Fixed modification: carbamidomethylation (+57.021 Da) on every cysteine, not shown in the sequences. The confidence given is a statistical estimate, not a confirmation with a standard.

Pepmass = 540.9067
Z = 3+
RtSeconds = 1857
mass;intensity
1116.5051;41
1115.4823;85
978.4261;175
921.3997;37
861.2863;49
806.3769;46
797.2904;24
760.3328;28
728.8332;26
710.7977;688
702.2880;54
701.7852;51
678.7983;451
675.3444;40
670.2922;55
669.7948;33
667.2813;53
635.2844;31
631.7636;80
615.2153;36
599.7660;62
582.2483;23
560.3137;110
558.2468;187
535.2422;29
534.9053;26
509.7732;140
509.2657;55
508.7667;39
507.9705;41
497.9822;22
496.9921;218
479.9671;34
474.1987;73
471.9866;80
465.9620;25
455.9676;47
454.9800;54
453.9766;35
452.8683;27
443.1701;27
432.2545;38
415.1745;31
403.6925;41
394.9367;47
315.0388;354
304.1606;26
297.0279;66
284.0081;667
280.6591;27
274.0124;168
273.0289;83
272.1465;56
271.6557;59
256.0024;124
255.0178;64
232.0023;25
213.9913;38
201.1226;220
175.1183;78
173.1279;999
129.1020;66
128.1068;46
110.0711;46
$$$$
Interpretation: TVSAM[Oxidation]HGDMDQKER (0.99)
Molecular formula: C63H105N21O25S2
Monoisotopic mass: 1619.7032 Da
Species: Homo sapiens
Observed mass: 1619.698 Da
Order taken from the database: none
Identified fragments:
173.1279 → a2
710.7977 → y12++
678.7983 → y12-CH4SO++
201.1226 → b2
558.2468 → y9++
978.4261 → y8
560.3137 → y4
1115.4823 → y9
631.7636 → y10++
175.1183 → y1
474.1987 → y12+++
599.7660 → y10-CH4SO++
271.6557 → y4-H2O++
272.1465 → y4-NH3++
702.2880 → y12-NH3++
667.2813 → y11++
110.0711 → immonium H
806.3769 → y6
403.6925 → y6++
675.3444 → y5
432.2545 → y3
921.3997 → y7
635.2844 → y11-CH4SO++
535.2422 → precursor-H2O+++ isotope
760.3328 → y13++
443.1701 → internal-SAM[Oxidation]H
280.6591 → y4++
534.9053 → precursor-H2O+++
304.1606 → y2

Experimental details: Organism of origin: Homo sapiens. The data were collected using HCD fragmentation.